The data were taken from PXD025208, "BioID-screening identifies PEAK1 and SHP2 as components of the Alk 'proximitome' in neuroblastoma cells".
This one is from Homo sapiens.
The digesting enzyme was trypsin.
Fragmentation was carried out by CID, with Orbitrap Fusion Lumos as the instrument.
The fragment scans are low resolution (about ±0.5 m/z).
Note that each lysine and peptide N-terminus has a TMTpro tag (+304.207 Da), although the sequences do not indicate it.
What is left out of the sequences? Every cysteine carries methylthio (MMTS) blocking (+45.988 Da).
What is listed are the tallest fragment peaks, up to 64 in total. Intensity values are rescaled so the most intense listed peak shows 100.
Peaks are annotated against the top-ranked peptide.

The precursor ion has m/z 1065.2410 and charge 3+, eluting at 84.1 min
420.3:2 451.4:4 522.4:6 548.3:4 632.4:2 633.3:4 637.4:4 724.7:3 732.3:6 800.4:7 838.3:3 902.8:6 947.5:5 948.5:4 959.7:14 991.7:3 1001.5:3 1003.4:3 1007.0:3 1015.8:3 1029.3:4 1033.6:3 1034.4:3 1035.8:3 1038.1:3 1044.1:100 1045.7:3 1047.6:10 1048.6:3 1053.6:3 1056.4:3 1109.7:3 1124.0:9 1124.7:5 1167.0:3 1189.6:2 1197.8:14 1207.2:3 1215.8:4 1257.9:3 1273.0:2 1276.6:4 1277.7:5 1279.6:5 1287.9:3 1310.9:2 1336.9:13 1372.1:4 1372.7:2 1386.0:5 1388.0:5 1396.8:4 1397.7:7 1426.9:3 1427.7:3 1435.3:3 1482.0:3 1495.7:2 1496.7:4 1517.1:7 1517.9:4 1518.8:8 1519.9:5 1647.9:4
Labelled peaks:
420.3,b1+
451.4,y1+
522.4,y2+
637.4,y3+
800.4,y4+
947.5,y5+
948.5,y5+ iso1
959.7,b11++
1007.0,y14++
1124.0,b14++
1189.6,y7+
1197.8,b15++
1287.9,y16++
1310.9,b6+
1336.9,b17++
1518.8,y10+
1519.9,y10+ iso1
1647.9,y11+
Top hit: DSIEKEHVEEISELFYDAK, 0.99
Chemical formula: C125[13C]21H228N26[15N]6O46
Theoretical neutral mass: 3192.7012 Da
Precursor mass error: -0.0 ppm
Bonds covered: 13 of 18
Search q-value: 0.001
Order taken from the database: S2-I3, E4-K5, H7-V8, E10-I11, E13-L14